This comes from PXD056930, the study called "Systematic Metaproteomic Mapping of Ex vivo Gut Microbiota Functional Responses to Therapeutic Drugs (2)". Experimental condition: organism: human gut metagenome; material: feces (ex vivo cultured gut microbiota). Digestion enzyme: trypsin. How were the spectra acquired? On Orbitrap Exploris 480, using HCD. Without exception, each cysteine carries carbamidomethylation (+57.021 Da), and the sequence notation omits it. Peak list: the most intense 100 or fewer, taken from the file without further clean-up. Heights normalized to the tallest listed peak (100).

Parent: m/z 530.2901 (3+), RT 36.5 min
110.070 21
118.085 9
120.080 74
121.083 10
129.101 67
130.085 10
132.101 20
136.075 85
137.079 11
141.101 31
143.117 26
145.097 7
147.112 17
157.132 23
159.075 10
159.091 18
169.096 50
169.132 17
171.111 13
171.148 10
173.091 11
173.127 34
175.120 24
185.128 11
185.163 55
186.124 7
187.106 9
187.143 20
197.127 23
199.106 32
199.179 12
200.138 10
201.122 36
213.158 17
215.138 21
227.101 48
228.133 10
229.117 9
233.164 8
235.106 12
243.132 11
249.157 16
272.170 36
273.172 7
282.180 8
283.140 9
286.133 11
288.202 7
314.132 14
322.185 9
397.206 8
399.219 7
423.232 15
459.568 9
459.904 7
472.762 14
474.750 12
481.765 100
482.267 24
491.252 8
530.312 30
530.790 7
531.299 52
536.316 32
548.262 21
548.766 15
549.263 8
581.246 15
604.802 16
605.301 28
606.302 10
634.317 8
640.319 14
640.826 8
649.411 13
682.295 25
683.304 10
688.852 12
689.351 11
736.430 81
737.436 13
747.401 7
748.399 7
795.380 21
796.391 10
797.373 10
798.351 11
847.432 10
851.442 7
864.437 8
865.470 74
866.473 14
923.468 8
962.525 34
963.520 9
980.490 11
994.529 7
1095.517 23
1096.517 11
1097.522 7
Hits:
- VIPALN(deam)GKLTGMSMR (99%)
PTMs: deamidation on N6 | Formula: C68H121N19O20S2 | Calculated monoisotopic mass: 1587.8477 Da | Residues whose order the peaks leave open: V1-I2, G11-M14
Marked peaks: 175.120 y1, 185.163 a2, 213.158 b2, 459.568 y13 3+, 459.904 y13 3+ isotope, 548.262 y10 2+, 548.766 y10 2+ isotope, 549.263 y10 2+ 2nd isotope, 581.246 y5, 604.802 y11 2+, 640.319 y12 2+, 640.826 y12 2+ isotope, 682.295 y6, 683.304 y6 isotope, 688.852 y13 2+, 689.351 y13 2+ isotope, 795.380 y7, 923.468 y8, 980.490 y9, 1095.517 y10, 1096.517 y10 isotope, 1097.522 y10 2nd isotope